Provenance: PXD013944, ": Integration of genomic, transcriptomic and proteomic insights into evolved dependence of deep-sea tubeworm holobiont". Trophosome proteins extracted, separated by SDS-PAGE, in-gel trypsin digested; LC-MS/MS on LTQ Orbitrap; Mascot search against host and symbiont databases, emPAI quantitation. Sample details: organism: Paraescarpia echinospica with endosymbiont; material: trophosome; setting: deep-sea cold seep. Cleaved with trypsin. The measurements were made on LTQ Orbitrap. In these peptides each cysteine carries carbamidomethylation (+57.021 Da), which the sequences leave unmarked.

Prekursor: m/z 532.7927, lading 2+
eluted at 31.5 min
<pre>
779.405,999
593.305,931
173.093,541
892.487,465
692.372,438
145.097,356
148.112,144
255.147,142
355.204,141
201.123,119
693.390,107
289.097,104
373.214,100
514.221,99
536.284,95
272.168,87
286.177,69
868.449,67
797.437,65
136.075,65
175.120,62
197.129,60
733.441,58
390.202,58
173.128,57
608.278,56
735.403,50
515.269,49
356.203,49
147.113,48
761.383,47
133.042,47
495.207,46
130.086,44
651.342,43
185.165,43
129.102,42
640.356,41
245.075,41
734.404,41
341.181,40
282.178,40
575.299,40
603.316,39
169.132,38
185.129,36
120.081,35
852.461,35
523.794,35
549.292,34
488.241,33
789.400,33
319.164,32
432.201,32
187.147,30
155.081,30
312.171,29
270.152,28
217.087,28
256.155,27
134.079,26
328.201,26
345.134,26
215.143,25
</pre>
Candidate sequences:
#1 TALSVGYTPR | high, 99%
Calculated monoisotopic mass: 1063.5662 Da; Precursor error: +4.4 ppm; Matched intensity: 68%; Backbone bonds with an ion: 8 of 9; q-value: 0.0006; Residues the ladder does not order: T1-A2
Peak labels:
ion	m/z
y(1)	175.120
y(2)	272.168
y(4)	536.284
y(5)	593.305
y(7)	779.405
y(7)^2	390.202
y(8)	892.487
b(2)	173.093
b(3)	286.177
b(4)	373.214
b(7)	692.372
y(2)-17	255.147
y(5)-18	575.299
b(2)-18	155.081
a(2)	145.097
int(LS-28)	173.128
int(AL)	185.129
int(LS)	201.123
immonium Y	136.075